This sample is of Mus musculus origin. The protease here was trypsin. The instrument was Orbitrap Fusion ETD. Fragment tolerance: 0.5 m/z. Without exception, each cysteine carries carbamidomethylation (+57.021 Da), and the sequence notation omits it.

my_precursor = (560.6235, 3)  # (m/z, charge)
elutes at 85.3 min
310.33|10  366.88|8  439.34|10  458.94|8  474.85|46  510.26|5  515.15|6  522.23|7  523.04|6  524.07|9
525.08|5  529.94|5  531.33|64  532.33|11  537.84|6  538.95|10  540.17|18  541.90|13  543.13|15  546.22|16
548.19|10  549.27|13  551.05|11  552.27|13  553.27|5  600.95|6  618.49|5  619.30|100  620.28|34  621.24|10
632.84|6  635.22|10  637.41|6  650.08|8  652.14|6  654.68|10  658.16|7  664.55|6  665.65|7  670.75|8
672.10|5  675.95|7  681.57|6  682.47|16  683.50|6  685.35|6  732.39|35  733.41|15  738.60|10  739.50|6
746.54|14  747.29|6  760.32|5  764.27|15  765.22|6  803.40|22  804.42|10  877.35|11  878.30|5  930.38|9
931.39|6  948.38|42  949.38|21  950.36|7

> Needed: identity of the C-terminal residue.
Lysine (K).

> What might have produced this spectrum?
TSISDMELALPDFLK
Confidence: 99%
Competing matches: none found

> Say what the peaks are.
619.30 is y5 | 531.33 is b10^2 | 474.85 is b9^2 | 948.38 is b9 | 732.39 is y6 | 620.28 is y5 13C | 803.40 is y7 | 949.38 is b9 13C | 764.27 is b7 | 733.41 is y6 13C | 746.54 is y13^2 | 877.35 is b8 | 439.34 is b8^2 | 804.42 is y7 13C | 635.22 is b6 | 310.33 is y5^2 | 930.38 is b9-18 | 458.94 is y8^2 | 522.23 is y4 | 765.22 is b7 13C | 931.39 is b9-18 13C | 878.30 is b8 13C

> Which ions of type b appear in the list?
b6, b7, b8, b9 and b10.

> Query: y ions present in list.
y4, y5, y6, y7, y8 and y13.

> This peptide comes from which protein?
Cartilage-associated protein (Crtap, Q9CYD3), residues 223 to 237.

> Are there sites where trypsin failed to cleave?
There are none.